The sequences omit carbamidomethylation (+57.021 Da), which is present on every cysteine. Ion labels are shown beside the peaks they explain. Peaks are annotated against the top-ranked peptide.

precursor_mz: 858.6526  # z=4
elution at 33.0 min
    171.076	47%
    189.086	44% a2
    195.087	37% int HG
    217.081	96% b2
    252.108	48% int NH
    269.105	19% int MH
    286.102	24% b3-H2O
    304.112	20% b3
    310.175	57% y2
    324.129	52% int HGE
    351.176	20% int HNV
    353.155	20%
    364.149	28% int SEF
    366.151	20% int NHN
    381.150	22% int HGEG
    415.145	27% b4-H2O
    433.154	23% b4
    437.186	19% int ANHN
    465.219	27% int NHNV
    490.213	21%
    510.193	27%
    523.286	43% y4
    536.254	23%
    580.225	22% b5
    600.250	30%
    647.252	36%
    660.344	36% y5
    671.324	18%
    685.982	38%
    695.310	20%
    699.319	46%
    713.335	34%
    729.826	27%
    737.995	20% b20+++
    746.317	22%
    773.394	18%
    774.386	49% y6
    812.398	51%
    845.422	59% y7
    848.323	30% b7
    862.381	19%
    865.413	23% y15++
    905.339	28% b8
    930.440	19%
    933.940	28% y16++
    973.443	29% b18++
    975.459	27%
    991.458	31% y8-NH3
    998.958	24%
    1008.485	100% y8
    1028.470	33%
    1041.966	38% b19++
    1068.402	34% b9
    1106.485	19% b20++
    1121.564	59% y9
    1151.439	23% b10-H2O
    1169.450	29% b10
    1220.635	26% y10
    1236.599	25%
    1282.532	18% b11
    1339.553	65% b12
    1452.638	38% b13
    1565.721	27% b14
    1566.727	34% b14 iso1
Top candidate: TDSEFMHGYTLGLLHGEGHEVLYANHNVYK
Estimated confidence: confident
Modified residues: none | Calculated mass: 3430.6041 Da | Intensity explained: 71% | Bonds covered: 23 of 29 | Protein match: tRNA (guanine-N(7)-)-methyltransferase (trmB, A5FKA8) | Location: 161-190 | Taxon: Flavobacterium johnsoniae | Neutral mass: 3430.581 Da

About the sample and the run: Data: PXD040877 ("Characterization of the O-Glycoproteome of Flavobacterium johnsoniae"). Source species: Flavobacterium johnsoniae UW101. Conditions of this sample: strain: UW101; material: soluble fraction; extract: SDS-PAGE gel bands, trypsin digest. The protease used was trypsin. The instrument in this experiment was Orbitrap Fusion Lumos.